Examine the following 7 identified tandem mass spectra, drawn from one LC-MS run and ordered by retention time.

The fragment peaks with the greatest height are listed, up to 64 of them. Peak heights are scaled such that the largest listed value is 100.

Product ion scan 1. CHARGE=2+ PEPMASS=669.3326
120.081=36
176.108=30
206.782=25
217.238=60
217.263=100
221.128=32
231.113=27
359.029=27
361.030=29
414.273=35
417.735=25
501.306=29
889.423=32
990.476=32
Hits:
1) FTVTSDADSPVAK	very likely
Ion assignments: 414.273: y4 | 501.306: y5 | 889.423: y9 | 990.476: y10 | 231.113: b2-18 | 221.128: a2 | 120.081: F immonium

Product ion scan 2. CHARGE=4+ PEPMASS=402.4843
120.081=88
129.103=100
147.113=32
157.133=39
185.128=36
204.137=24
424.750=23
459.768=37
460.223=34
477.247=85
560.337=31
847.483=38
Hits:
1) KSNFVLASSLKEVGK	very likely
Ion assignments: 147.113: y1 | 204.137: y2 | 560.337: y5 | 459.768: y9^2 | 477.247: b4 | 847.483: b8 | 129.103: y1-18 | 460.223: b4-17 | 157.133: LA-28 internal | 185.128: LA internal | 120.081: F immonium

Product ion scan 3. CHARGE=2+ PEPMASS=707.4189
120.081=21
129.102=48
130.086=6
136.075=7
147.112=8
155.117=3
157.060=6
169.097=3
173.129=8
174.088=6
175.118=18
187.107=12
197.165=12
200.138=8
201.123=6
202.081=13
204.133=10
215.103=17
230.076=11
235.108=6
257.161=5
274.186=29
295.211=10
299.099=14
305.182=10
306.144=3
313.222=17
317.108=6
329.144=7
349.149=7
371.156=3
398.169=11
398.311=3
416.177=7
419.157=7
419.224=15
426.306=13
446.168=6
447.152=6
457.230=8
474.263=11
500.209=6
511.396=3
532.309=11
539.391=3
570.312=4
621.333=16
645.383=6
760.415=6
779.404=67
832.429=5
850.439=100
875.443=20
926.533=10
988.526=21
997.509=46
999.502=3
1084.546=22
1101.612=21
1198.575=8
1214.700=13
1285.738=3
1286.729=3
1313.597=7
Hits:
1) KAILIDDILNTGK	near certain
Ion assignments: 147.112: y1 | 204.133: y2 | 305.182: y3 | 419.224: y4 | 532.309: y5 | 645.383: y6 | 760.415: y7 | 875.443: y8 | 988.526: y9 | 1101.612: y10 | 1214.700: y11 | 1285.738: y12 | 200.138: b2 | 313.222: b3 | 426.306: b4 | 539.391: b5 | 129.102: y1-18 | 130.086: y1-17 | 187.107: y2-17 | 295.211: b3-18 | 398.311: a4 | 511.396: a5 | 457.230: LIDD internal
Likely also present: VDNSFAASFAEVR/2 at m/z 706.84, with 175.118: y1 | 215.103: b2 | 274.186: y2 | 329.144: b3 | 416.177: b4 | 474.263: y4 | 621.333: y5 | 779.404: y7 | 850.439: y8 | 997.509: y9 | 1084.546: y10 | 1198.575: y11

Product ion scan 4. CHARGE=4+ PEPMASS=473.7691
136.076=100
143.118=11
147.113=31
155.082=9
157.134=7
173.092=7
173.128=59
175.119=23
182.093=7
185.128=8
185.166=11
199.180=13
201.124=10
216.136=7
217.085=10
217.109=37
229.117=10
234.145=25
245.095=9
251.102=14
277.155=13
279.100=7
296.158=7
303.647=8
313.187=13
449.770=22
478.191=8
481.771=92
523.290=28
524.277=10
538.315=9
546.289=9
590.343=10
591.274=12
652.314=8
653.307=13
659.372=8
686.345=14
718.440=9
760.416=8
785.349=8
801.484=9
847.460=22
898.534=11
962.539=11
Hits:
1) QALIDYLIPM(ox)KDKLSK	very likely
Ion assignments: 147.113: y1 | 234.145: y2 | 590.343: y5 | 718.440: y6 | 962.539: y8 | 481.771: y8^2 | 538.315: y9^2 | 313.187: b3 | 216.136: y2-18 | 801.484: y7-64 | 847.460: y7-18 | 898.534: y8-64 | 449.770: y8-64^2 | 182.093: b2-18 | 296.158: b3-17 | 523.290: b5-18 | 524.277: b5-17 | 686.345: b6-18 | 157.134: AL-28 internal | 173.128: LS-28 internal | 185.128: AL internal | 201.124: LS internal | 229.117: ID internal | 245.095: PM(ox) internal | 251.102: DY-28 internal | 277.155: YL internal | 279.100: DY internal | 136.076: Y immonium

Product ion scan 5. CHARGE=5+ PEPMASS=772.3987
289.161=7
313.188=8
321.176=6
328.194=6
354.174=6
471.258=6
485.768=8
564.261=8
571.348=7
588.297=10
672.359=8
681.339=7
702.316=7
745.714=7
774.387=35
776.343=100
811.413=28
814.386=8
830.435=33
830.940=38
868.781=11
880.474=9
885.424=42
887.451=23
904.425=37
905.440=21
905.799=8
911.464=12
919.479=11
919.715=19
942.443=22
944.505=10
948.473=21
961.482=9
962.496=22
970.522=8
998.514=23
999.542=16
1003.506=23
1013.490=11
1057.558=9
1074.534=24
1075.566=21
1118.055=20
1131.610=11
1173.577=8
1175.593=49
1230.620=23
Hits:
1) IAGVDKADDLQETSSDIKQAILGNSITAVKPDNESSK	very likely
Ion assignments: 321.176: y3 | 564.261: y5 | 776.343: y7 | 904.425: y8 | 1003.506: y9 | 1074.534: y10 | 1175.593: y11 | 588.297: y11^2 | 830.435: y16^2 | 911.464: y26^3 | 328.194: b7^2 | 885.424: b9 | 998.514: b10 | 814.386: b16-18^2 | 970.522: a10 | 313.188: QAI internal | 830.940: y16^2 iso1

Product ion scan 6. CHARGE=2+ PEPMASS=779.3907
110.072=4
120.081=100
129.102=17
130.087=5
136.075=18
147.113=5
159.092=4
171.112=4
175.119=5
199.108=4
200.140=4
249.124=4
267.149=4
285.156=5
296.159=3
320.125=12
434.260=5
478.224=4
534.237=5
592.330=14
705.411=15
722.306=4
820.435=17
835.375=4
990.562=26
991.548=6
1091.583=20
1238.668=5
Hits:
1) DGFFTGLDIGTSSIK	near certain
Ion assignments: 147.113: y1 | 434.260: y4 | 592.330: y6 | 705.411: y7 | 820.435: y8 | 990.562: y10 | 1091.583: y11 | 1238.668: y12 | 320.125: b3 | 129.102: y1-18 | 130.087: y1-17 | 835.375: b8-18 | 171.112: GL internal | 249.124: FT internal | 120.081: F immonium

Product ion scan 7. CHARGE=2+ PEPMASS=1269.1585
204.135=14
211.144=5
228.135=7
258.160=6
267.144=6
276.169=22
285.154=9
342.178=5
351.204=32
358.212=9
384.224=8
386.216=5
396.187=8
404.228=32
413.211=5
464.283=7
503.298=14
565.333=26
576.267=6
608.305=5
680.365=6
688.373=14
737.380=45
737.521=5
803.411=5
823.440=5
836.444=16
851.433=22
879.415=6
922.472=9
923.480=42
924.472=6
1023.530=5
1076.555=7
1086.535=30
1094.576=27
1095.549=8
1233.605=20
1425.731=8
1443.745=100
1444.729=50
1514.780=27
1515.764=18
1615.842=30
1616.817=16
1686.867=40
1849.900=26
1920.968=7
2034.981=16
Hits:
1) FKQVNAYATAPLFYSVGDTLFGK	near certain
Ion assignments: 204.135: y2 | 351.204: y3 | 464.283: y4 | 565.333: y5 | 680.365: y6 | 737.380: y7 | 836.444: y8 | 923.480: y9 | 1086.535: y10 | 1233.605: y11 | 1443.745: y13 | 1514.780: y14 | 1615.842: y15 | 1686.867: y16 | 1849.900: y17 | 1920.968: y18 | 2034.981: y19 | 276.169: b2 | 404.228: b3 | 503.298: b4 | 688.373: b6 | 851.433: b7 | 922.472: b8 | 1023.530: b9 | 1094.576: b10 | 608.305: y11-18^2 | 1425.731: y13-18 | 258.160: b2-18 | 386.216: b3-18 | 1076.555: b10-18 | 823.440: a7 | 211.144: PL internal | 228.135: QV internal | 285.154: VNA internal | 342.178: QVN internal | 358.212: PLF internal | 413.211: QVNA internal

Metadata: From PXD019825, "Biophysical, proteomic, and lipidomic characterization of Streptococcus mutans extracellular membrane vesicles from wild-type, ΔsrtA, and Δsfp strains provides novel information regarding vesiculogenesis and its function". Origin (species): Streptococcus mutans serotype C. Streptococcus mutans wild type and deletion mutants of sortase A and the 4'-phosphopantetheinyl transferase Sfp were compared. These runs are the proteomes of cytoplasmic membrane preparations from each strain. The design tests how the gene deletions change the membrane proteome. Recorded for this sample: material: cytoplasmic membrane; medium: Terleckyj defined medium; genotype: srtA deletion. The enzyme used for digestion was trypsin. Instrument used: Q Exactive HF.